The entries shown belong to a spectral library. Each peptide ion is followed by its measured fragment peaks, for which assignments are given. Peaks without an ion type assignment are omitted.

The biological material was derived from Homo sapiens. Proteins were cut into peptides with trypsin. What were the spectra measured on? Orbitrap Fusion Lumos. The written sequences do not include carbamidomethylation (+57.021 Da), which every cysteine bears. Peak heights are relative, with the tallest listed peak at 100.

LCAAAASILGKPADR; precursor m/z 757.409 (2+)
175.118	44	y(1)
214.118	7	int. AAA
232.073	9	int. CA
246.125	14	a(2)
274.121	46	b(2)
303.110	29	int. CAA
345.157	52	b(3)
374.148	29	int. CAAA
416.195	21	b(4)
441.203	6	y(4)-NH3
458.233	69	y(4)
487.232	13	b(5)
514.297	7	y(10)++
558.269	6	b(6)
585.332	7	y(12)++
586.326	10	y(5)
620.851	8	y(13)++
627.289	11	b(7)-H2O
643.349	80	y(6)
645.301	8	b(7)
700.865	21	y(14)++
739.400	6	y(7)-NH3
740.376	13	b(8)-H2O
869.514	49	y(8)
956.546	90	y(9)
1027.581	100	y(10)
1098.619	89	y(11)
1169.655	53	y(12)
1240.693	82	y(13)
P(correct): 99%

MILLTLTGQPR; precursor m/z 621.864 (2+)
175.119	3	y(1)
187.144	3	int. LT-CO
199.180	14	int. IL-CO
215.139	5	int. LT
217.136	89	a(2)
227.175	14	int. IL
245.131	68	b(2)
255.145	8	y(2)-NH3
272.171	14	y(2)
310.212	5	int. LLT-H2O
328.224	7	int. LLT
340.258	3	int. ILL
358.215	33	b(3)
434.251	2	y(8)-H2O++
443.308	3	a(4)
457.252	31	y(4)
471.301	4	b(4)
491.293	3	y(9)-NH3++
554.337	4	b(5)-H2O
558.298	38	y(5)
671.382	34	y(6)
754.419	3	y(7)-H2O
772.429	100	y(7)
867.505	4	y(8)-H2O
885.512	56	y(8)
980.584	5	y(9)-H2O
998.596	58	y(9)
1111.680	3	y(10)
P(correct): 99%